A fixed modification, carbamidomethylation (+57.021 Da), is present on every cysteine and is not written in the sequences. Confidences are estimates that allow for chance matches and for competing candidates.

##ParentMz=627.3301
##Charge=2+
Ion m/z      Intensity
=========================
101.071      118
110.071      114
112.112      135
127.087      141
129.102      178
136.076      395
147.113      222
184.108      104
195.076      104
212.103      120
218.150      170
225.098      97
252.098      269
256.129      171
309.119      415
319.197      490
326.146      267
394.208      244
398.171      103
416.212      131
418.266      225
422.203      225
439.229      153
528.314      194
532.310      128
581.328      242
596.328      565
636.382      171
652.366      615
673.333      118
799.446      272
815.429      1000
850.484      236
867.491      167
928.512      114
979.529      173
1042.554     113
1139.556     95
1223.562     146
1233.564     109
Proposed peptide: [Delta:H(2)C(2)]-QGGGLYAYVTAK
Match confidence: favoured
Competing matches: none close
Measured neutral mass: 1252.646 Da
Labelled peaks: 101.07 (immonium Q), 127.09 (a1), 129.10 (y1-H2O), 136.08 (immonium Y), 147.11 (y1), 184.11 (a2), 195.08 (b2-NH3), 212.10 (b2), 218.15 (y2), 252.10 (b3-NH3), 309.12 (b4-NH3), 319.20 (y3), 326.15 (b4), 398.17 (internal YAY), 418.27 (y4), 422.20 (b5-NH3), 439.23 (b5), 581.33 (y5), 652.37 (y6), 673.33 (b7), 815.43 (y7), 928.51 (y8), 1042.55 (y10)

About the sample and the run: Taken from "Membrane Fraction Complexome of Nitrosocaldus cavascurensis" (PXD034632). Organism: Candidatus Nitrosocaldus cavascurensis. Protease for the digest: trypsin. Instrument | Q Exactive HF. These are deconvoluted peaks, so an ion of higher charge, the precursor included, can appear at its 1+ m/z.